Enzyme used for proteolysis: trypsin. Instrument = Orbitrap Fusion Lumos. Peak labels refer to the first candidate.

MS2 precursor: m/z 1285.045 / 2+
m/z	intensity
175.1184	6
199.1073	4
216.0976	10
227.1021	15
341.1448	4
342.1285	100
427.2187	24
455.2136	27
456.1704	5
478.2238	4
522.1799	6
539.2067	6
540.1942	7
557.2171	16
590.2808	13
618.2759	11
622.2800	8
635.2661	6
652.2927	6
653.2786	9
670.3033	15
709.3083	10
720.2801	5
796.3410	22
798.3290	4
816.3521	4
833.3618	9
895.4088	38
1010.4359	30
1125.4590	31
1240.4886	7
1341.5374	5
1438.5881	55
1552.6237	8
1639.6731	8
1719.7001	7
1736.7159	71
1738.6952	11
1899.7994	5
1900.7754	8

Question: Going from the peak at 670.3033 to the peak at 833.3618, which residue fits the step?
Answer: Peak-to-peak difference 163.0585; matches tyrosine (Y), residue mass 163.0633.

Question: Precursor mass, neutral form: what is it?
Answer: 2568.075 Da, obtained as 2 × (m/z − 1.00728).

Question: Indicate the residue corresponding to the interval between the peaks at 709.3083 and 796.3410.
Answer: That is a gap of 87.0327, so it matches serine (S) (residue mass 87.0320).

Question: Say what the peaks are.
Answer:
y1	175.1184
internal PT	199.1073
b2	216.0976
internal PE	227.1021
internal NPE	341.1448
internal PED	342.1285
internal PEDI	455.2136
internal NPED	456.1704
y4	478.2238
b5-H2O	539.2067
b5-NH3	540.1942
b5	557.2171
internal PEDIY	618.2759
y6	622.2800
b6-H2O	652.2927
b6-NH3	653.2786
b6	670.3033
y7	709.3083
y8	796.3410
b7	833.3618
y9	895.4088
y10	1010.4359
y11	1125.4590
y12	1240.4886
y13	1341.5374
y14	1438.5881
y15	1552.6237
y16	1639.6731
y17-NH3	1719.7001
y17	1736.7159

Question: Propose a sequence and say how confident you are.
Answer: TNPEDIYPSNPTDDDVSSGSSSER
Confidence: secure

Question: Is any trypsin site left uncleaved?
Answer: It has none.

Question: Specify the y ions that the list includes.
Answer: y1, y4, y6, y7, y8, y9, y10, y11, y12, y13, y14, y15, y16 and y17.